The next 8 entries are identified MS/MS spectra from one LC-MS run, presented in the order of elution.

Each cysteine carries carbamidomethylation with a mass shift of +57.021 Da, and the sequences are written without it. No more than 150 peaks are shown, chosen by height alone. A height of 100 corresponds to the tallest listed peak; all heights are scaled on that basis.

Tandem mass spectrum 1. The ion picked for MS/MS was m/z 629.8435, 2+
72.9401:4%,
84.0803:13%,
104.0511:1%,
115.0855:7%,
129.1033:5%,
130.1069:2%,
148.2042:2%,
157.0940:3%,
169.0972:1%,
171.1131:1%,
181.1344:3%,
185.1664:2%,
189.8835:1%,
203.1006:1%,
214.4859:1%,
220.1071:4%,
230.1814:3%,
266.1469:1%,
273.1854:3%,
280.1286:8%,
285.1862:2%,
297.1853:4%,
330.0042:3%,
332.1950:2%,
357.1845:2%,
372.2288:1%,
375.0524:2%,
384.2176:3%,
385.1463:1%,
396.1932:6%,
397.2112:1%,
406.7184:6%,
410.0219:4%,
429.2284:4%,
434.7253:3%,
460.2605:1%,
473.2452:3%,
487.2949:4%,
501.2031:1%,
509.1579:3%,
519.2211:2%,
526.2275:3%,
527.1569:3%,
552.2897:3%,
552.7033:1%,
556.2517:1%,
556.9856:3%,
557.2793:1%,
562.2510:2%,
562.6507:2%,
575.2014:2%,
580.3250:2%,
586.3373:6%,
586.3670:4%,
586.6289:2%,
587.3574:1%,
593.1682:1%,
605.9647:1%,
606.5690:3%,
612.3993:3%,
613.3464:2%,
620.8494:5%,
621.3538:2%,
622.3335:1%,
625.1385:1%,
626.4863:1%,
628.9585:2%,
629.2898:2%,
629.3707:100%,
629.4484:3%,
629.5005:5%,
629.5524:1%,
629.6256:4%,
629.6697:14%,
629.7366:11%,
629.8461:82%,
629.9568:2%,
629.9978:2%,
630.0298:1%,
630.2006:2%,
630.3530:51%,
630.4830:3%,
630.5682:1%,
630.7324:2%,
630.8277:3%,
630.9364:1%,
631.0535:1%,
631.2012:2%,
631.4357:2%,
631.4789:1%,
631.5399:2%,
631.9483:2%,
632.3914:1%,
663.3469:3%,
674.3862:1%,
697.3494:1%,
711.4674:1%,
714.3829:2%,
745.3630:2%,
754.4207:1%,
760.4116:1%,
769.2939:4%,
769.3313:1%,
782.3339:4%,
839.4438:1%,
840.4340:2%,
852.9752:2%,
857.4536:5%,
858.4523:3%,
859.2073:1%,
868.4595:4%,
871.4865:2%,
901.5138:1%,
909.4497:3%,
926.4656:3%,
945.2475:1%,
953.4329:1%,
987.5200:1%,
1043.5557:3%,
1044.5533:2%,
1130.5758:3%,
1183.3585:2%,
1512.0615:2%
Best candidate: KSVSPPASNMLK (confidence 99%)
Formula: C54H95N15O17S
Source protein: Cysteine rich secretory protein 2 (CRISP2, F7DBP4)
Marked peaks:
ion	m/z
y_6	663.35
y_7	760.41
y_8	857.45
y_8(2+)	429.23
y_10	1043.56
y_11	1130.58
b_8	754.42
b_9	868.46
b_9(2+)	434.73
y_1-H2O	129.10
y_8-H2O	839.44
y_8-NH3	840.43
y_9-H2O	926.47
y_11-NH3(2+)	557.28
b_4-H2O	384.22
precursor-H2O(2+)	620.85
precursor(2+)	629.85
imm K-NH3	84.08
imm M	104.05
precursor-H2O(2+) M+1	621.35
y_8 M+1	858.45
y_10 M+1	1044.55

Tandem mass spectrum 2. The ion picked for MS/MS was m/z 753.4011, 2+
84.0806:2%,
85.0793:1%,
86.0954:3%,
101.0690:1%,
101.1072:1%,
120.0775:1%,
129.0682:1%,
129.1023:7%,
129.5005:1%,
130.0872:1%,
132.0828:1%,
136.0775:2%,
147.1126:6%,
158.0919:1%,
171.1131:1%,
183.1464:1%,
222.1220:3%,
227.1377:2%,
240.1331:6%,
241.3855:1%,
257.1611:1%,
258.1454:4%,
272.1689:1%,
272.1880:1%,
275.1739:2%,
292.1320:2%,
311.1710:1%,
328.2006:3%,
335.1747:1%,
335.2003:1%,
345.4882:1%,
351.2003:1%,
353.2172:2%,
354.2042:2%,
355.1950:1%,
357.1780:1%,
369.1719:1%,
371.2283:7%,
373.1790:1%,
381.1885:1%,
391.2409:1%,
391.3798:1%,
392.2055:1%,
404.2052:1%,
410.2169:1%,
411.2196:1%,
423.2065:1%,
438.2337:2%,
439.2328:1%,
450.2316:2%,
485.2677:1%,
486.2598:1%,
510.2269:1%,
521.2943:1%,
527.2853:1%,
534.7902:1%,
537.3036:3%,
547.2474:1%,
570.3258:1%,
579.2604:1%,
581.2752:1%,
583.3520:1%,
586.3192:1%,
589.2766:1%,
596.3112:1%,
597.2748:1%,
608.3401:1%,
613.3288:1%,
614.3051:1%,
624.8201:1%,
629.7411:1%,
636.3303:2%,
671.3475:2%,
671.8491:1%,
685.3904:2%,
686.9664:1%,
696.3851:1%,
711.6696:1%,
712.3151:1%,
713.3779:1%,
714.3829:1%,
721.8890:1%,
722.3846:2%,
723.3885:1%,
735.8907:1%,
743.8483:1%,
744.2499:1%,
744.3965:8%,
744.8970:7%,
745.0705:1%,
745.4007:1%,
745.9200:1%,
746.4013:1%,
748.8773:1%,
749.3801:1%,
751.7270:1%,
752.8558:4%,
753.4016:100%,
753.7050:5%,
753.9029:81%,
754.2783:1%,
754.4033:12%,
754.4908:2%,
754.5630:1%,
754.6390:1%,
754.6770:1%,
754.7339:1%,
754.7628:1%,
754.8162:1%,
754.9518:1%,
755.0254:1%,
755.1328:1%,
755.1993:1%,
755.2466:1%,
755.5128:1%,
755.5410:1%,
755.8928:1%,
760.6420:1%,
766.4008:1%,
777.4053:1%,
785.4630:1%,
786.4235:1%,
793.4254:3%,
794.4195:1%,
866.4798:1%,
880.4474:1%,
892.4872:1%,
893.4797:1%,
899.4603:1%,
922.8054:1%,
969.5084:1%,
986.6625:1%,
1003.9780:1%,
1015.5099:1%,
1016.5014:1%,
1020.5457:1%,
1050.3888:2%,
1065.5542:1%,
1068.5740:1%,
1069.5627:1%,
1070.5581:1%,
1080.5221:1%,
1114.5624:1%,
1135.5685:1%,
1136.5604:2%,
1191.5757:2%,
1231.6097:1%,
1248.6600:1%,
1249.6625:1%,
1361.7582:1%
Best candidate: EKLDQVANAVYQK (confidence 99%)
Formula: C66H108N18O22
Marked peaks:
ion	m/z
y_1	147.11
y_2	275.17
y_3	438.23
y_4	537.30
y_5	608.34
y_6	722.38
y_7	793.43
y_8	892.49
y_9	1020.55
y_10	1135.57
y_11	1248.66
b_2	258.15
b_3	371.23
b_4	486.26
b_5	614.31
b_6	713.38
b_9	969.51
b_10	1068.57
b_10(2+)	534.79
b_11	1231.61
y_1-H2O	129.10
y_1-NH3	130.09
y_2-H2O	257.16
b_2-H2O	240.13
b_3-H2O	353.22
b_3-NH3	354.20
b_5-H2O	596.31
b_7-H2O	766.40
b_8-H2O	880.45
b_12-H2O(2+)	671.35
a_5	586.32
a_6	685.39
precursor-H2O(2+)	744.40
precursor(2+)	753.40
internal-VA	171.11
internal-YQ	292.13
internal-LDQ	357.18
imm K-NH3	84.08
imm L/I	86.10
imm K	101.11
imm Y	136.08
y_3 M+1	439.23
b_12-H2O(2+) M+1	671.85
b_6 M+1	714.38
y_6 M+1	723.39
precursor-H2O(2+) M+1	744.90
precursor-H2O(2+) M+2	745.40
precursor(2+) M+1	753.90
precursor(2+) M+2	754.40
y_11 M+1	1249.66

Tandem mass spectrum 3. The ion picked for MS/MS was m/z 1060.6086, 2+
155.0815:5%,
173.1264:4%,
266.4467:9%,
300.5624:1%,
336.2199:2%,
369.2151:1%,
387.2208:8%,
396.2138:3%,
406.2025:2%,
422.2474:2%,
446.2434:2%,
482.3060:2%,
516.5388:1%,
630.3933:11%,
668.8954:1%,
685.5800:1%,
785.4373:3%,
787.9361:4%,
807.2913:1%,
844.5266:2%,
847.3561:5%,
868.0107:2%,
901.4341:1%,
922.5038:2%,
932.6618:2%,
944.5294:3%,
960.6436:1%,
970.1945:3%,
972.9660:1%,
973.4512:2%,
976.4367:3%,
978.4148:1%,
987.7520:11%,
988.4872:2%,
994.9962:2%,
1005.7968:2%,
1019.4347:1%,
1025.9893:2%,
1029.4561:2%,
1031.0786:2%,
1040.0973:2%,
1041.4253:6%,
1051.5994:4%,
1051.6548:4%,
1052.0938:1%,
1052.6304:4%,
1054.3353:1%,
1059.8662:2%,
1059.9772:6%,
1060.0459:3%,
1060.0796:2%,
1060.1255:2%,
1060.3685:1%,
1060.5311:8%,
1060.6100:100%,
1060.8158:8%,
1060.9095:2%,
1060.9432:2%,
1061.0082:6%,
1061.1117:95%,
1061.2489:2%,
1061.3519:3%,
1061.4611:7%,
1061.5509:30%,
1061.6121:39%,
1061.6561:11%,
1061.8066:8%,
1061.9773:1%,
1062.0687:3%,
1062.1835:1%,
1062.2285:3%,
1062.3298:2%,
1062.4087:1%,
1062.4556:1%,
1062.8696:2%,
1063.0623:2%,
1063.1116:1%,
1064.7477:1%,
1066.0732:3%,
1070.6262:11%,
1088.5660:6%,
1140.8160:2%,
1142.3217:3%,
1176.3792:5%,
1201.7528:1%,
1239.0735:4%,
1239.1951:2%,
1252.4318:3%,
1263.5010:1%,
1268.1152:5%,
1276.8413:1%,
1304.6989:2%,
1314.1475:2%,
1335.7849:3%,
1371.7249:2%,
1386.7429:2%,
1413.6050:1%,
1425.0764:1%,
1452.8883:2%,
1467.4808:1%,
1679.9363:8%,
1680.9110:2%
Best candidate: TLTALGLDHKPETIQLITR (confidence 90%)
Formula: C94H162N26O29
Marked peaks:
ion	m/z
y_5	630.39
y_7	844.53
y_9	1070.63
y_11	1335.78
b_4	387.22
b_8	785.44
b_9	922.50
y_9-H2O	1052.63
y_17-H2O(2+)	944.53
b_4-H2O	369.22
b_5-H2O	482.31
precursor-H2O(2+)	1051.60
precursor(2+)	1060.61
precursor-H2O(2+) M+1	1052.09

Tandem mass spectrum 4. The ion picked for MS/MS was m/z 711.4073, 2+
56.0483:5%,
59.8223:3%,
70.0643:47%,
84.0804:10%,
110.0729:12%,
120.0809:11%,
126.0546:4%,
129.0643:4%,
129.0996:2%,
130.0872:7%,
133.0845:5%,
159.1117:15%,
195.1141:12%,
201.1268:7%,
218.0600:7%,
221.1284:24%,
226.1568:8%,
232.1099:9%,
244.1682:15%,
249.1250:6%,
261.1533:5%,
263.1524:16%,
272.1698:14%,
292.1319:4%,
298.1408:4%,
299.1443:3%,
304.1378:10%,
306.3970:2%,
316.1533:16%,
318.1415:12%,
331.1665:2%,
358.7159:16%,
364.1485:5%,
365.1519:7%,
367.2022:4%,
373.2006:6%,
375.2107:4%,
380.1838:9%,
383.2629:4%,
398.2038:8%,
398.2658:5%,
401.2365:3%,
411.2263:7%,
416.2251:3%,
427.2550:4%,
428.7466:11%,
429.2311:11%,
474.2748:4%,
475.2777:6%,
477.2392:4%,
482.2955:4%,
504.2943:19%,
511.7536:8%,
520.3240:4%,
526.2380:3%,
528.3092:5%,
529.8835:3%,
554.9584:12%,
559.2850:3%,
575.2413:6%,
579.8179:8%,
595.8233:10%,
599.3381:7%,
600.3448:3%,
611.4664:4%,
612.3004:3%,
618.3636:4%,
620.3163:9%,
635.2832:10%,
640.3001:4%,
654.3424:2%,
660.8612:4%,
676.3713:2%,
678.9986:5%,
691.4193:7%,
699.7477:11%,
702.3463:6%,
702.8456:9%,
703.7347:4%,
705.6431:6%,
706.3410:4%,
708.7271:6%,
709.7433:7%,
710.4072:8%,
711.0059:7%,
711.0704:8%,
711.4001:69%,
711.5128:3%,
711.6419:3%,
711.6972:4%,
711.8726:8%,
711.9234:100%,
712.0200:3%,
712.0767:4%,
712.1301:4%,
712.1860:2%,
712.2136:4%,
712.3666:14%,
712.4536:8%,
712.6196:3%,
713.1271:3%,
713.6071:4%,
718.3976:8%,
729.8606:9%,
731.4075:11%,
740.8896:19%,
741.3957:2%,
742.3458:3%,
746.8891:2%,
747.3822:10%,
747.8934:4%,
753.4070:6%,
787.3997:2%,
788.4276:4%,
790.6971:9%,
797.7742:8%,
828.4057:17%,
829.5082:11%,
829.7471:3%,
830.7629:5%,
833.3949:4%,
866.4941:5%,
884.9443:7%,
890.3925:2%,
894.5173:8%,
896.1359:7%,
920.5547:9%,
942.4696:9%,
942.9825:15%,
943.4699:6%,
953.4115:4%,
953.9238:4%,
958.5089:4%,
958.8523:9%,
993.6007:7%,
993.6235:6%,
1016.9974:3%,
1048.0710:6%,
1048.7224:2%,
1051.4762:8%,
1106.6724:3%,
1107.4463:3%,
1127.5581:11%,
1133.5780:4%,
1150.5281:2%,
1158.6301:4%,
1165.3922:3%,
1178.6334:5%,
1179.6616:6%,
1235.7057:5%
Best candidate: VSELVALHVVMPK (confidence 90%)
Formula: C65H112N16O17S
Source protein: Serine/threonine kinase-like domain-containing protein STKLD1 (STKLD1, A0A3Q2IB57)
Marked peaks:
ion	m/z
y_2	244.17
y_3	375.21
y_4	474.27
y_8	894.52
y_9	993.60
y_10	1106.67
y_11	1235.71
y_11(2+)	618.36
b_3	316.15
b_4	429.23
b_5	528.31
b_6	599.34
y_1-NH3	130.09
y_2-H2O	226.16
b_3-H2O	298.14
b_4-H2O	411.23
a_2	159.11
imm P	70.06
imm K-NH3	84.08
imm H	110.07
b_6 M+1	600.34

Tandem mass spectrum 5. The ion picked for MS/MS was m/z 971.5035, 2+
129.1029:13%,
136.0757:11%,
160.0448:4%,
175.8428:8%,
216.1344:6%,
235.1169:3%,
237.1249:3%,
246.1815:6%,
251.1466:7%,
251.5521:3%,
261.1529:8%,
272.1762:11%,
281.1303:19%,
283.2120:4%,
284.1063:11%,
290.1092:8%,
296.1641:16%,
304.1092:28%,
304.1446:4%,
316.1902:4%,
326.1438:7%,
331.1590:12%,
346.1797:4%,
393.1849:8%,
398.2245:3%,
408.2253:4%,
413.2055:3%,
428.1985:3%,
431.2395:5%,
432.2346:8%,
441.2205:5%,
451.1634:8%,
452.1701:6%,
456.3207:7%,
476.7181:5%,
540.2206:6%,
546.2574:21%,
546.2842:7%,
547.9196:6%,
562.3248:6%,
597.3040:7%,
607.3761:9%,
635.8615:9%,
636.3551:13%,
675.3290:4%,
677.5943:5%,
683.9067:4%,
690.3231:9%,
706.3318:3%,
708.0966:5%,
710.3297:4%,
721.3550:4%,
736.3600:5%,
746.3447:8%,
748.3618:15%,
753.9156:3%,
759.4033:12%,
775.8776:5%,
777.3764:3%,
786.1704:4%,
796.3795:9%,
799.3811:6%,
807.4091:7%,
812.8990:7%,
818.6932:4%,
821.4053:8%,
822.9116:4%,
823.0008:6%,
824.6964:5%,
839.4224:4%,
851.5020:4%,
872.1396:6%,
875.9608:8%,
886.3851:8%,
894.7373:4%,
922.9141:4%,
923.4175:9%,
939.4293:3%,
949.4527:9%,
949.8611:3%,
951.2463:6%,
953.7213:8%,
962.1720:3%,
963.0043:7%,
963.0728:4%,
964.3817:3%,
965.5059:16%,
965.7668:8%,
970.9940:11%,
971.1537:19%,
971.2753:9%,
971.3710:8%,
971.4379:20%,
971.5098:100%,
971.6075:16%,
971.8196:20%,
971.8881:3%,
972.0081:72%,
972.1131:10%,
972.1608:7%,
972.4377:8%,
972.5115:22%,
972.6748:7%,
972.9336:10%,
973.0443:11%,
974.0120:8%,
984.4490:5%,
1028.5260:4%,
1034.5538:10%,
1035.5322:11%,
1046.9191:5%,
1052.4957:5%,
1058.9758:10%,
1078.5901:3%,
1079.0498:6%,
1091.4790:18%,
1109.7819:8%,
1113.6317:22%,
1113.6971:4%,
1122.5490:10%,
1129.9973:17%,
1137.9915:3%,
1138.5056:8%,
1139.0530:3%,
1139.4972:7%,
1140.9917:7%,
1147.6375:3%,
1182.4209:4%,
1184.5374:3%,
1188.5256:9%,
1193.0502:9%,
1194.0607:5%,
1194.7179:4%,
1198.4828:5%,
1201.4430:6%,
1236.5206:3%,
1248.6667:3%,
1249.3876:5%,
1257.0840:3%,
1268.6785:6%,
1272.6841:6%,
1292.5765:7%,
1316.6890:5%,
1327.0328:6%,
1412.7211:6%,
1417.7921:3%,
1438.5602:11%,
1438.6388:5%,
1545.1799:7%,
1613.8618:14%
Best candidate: SKDLSYTIFVLEDANAR (confidence 90%)
Formula: C86H136N22O29
Source protein: LRRC37A/B like protein 1 C-terminal domain-containing protein (LOC100063851, A0A9L0T5T2)
Marked peaks:
ion	m/z
y_4	431.24
y_5	546.26
y_11	1248.67
b_2	216.13
b_3	331.16
b_7-H2O	777.38
precursor-NH3(2+)	963.00
imm Y	136.08

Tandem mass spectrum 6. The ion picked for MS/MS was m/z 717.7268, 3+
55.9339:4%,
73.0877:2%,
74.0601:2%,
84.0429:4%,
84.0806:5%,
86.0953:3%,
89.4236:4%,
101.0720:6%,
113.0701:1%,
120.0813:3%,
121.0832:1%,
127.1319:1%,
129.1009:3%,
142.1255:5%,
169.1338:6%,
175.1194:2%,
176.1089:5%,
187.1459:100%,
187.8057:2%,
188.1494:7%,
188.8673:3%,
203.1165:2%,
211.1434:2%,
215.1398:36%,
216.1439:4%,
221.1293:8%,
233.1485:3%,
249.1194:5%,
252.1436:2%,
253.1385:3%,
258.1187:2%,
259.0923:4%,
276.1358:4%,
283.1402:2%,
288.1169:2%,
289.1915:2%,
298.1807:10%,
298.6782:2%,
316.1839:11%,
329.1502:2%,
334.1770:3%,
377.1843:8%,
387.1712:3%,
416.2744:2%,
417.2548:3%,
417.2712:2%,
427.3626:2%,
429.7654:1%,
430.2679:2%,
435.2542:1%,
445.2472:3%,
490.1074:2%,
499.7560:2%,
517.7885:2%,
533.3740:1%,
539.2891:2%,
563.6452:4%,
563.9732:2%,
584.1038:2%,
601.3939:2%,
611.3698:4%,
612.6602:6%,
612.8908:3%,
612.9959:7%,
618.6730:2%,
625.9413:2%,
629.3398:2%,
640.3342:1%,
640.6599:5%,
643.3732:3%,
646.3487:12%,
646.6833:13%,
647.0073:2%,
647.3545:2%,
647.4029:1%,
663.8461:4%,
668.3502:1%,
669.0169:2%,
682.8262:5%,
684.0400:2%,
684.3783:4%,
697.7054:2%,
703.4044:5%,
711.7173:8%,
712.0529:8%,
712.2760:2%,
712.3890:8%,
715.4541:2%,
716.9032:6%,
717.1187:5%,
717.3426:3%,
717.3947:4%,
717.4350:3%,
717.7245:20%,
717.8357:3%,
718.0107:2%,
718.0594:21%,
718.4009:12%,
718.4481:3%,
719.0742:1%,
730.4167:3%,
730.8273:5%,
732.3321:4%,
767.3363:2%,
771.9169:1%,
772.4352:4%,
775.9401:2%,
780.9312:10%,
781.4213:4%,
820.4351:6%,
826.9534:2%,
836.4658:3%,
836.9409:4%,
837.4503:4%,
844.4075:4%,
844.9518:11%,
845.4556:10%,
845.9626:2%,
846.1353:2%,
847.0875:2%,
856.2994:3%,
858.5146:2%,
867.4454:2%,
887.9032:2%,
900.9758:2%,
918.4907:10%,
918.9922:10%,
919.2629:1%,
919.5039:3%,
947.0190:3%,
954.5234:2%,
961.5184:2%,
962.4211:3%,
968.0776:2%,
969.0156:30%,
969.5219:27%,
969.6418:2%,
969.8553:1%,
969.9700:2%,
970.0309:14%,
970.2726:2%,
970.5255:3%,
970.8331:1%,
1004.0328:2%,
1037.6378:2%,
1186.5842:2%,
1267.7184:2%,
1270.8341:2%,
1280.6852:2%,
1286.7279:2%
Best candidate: TITFQQFQEAVKELGQKR (confidence 90%)
Formula: C96H155N27O29
Source protein: Tubulin polymerization promoting protein family member 2 (TPPP2, A0A9L0TT02)
Marked peaks:
ion	m/z
y_1	175.12
y_6	730.42
y_7	858.51
y_7(2+)	429.77
y_11(2+)	643.37
y_13(2+)	780.93
y_14(2+)	844.95
y_15(2+)	918.49
y_15(3+)	612.66
y_16(2+)	969.02
y_16(3+)	646.35
y_17(3+)	684.04
b_2	215.14
b_3	316.18
y_11-H2O	1267.72
y_13-H2O(2+)	771.92
b_3-H2O	298.18
b_4-H2O	445.25
a_1	74.06
a_2	187.15
precursor-H2O(3+)	711.72
precursor(3+)	717.72
internal-FQ	276.14
internal-TFQ	377.18
imm E-H2O	84.04
imm K-NH3	84.08
imm L/I	86.10
imm Q	101.07
imm F	120.08
a_2 M+1	188.15
b_2 M+1	216.14
y_15(3+) M+1	613.00
y_16(3+) M+1	646.68
y_17(3+) M+1	684.38
precursor-H2O(3+) M+1	712.05
precursor-H2O(3+) M+2	712.39
precursor(3+) M+1	718.06
y_14(2+) M+1	845.46
y_14(2+) M+2	845.96
y_15(2+) M+1	918.99
y_16(2+) M+1	969.52

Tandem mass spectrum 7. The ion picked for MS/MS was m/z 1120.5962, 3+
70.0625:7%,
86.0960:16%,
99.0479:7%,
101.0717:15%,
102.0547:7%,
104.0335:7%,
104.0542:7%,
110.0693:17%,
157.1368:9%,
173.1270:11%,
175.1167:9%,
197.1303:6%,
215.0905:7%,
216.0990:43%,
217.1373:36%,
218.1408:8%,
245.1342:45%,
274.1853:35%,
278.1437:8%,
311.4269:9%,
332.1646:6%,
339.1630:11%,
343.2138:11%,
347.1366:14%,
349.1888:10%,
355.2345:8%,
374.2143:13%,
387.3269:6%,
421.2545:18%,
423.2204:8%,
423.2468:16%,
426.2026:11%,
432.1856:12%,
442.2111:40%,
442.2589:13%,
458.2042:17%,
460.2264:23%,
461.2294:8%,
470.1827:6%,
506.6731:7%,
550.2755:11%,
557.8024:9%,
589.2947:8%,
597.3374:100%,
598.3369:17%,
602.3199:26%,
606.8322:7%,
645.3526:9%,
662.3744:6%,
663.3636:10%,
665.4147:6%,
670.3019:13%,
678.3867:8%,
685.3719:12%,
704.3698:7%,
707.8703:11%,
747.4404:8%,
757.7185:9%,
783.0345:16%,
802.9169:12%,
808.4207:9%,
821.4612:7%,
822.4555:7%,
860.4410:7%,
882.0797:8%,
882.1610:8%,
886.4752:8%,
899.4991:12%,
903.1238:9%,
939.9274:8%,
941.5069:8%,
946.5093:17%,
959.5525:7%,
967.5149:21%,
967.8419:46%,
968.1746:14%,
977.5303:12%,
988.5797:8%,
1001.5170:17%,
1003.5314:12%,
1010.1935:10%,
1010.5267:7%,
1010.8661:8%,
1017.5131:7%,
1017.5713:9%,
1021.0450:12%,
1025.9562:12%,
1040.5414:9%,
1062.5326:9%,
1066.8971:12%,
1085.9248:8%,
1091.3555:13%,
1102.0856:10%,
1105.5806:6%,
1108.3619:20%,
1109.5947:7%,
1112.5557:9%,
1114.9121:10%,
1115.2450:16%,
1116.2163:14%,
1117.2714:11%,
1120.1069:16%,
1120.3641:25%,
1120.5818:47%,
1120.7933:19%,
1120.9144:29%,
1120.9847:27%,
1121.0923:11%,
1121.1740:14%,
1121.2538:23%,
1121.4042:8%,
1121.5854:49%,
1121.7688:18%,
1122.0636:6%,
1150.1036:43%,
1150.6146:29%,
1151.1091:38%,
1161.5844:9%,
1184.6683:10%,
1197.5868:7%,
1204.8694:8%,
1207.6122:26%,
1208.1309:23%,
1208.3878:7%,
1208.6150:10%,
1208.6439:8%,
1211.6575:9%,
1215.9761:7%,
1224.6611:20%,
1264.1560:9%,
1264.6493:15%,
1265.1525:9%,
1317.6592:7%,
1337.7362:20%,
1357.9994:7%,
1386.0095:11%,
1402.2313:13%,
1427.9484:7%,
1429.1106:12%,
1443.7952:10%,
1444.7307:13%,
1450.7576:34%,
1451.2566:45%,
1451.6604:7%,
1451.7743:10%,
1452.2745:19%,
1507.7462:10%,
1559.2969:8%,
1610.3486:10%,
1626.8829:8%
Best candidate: MLSQPYLLDPSITLGQYVEPHGVSVVDFVR (confidence 90%)
Formula: C154H239N37O45S
Marked peaks:
ion	m/z
y_1	175.12
y_2	274.19
y_3	421.25
y_7	821.46
y_9	977.53
y_10(2+)	557.80
y_11	1211.66
y_18(2+)	1001.52
y_21(2+)	1150.10
y_22(2+)	1207.61
y_23(2+)	1264.16
y_25(2+)	1402.23
y_26(2+)	1450.76
y_27(3+)	1010.19
b_2	245.13
b_3	332.16
b_4	460.23
b_8	946.51
b_4-H2O	442.21
a_2	217.14
precursor-NH3(3+)	1114.91
precursor(3+)	1120.58
internal-PYLLD	602.32
imm P	70.06
imm L/I	86.10
imm Q	101.07
imm E	102.05
imm M	104.05
imm H	110.07
a_2 M+1	218.14
b_4 M+1	461.23
y_27(3+) M+1	1010.53
y_27(3+) M+2	1010.87
precursor-NH3(3+) M+1	1115.25
precursor(3+) M+1	1120.91
y_21(2+) M+1	1150.61
y_21(2+) M+2	1151.11
y_23(2+) M+1	1264.65
y_23(2+) M+2	1265.15
y_26(2+) M+1	1451.26

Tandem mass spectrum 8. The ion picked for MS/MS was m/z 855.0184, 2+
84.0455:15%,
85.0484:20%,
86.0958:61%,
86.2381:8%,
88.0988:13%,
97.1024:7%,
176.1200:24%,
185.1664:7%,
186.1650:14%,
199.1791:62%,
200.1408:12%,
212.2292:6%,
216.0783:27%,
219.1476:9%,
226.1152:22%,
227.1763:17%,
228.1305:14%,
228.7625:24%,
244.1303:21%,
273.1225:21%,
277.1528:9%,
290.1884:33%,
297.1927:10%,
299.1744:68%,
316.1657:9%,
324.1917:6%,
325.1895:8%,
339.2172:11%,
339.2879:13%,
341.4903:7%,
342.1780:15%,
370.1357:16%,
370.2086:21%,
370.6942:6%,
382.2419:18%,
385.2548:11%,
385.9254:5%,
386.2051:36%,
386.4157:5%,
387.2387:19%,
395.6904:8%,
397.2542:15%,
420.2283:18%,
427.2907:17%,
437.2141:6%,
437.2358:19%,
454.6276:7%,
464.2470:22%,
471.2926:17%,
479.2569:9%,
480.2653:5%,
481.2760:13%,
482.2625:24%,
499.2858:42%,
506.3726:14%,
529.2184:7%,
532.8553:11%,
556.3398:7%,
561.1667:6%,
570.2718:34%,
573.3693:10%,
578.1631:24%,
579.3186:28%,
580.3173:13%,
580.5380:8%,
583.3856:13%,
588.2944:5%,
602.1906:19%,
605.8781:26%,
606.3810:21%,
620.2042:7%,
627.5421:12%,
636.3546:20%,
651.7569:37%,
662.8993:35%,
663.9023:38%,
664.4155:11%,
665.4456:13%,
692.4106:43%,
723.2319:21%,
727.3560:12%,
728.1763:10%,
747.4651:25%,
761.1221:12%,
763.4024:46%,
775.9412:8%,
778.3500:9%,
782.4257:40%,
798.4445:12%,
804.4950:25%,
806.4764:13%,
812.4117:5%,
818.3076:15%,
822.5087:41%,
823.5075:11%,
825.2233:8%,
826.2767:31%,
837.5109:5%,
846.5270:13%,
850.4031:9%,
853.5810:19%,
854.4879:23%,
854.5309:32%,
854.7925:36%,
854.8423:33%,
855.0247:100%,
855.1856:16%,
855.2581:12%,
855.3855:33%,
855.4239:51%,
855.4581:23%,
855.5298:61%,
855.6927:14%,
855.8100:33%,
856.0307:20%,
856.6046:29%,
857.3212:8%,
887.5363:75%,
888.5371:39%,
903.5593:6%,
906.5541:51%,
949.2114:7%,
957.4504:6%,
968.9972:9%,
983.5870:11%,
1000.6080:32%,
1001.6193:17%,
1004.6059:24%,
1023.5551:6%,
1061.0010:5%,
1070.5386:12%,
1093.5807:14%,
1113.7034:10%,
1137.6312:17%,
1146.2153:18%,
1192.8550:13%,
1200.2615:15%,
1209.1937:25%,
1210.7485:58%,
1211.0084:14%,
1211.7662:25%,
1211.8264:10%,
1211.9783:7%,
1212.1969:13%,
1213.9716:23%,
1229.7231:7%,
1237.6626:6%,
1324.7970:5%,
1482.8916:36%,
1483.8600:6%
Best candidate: LIGTNPILPLVVFANK (confidence 90%)
Formula: C82H137N19O20
Source protein: ARF like GTPase 9 (ARL9, F6PXG7)
Marked peaks:
ion	m/z
y_4	479.26
y_8	887.54
y_9	1000.61
y_10	1113.70
y_11	1210.75
y_11(2+)	605.88
y_12	1324.80
y_12(2+)	662.90
y_14	1482.89
b_2	227.18
b_5	499.29
b_8	822.51
y_2-NH3	244.13
y_9-NH3	983.59
b_5-H2O	481.28
b_5-NH3	482.26
b_6-NH3	579.32
b_7-NH3	692.41
b_8-H2O	804.50
a_2	199.18
a_5	471.29
precursor(2+)	855.02
internal-IGTN	386.21
imm L/I	86.10
b_6-NH3 M+1	580.32
y_11(2+) M+1	606.38
b_8 M+1	823.51
y_8 M+1	888.54
y_9 M+1	1001.62

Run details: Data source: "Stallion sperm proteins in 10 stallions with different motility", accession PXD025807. The sample was prepared from Equus caballus. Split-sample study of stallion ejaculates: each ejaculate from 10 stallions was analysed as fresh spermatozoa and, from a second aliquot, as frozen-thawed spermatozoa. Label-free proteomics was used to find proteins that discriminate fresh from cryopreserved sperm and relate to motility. The enzyme used for digestion was trypsin. Fragmentation was carried out by CID.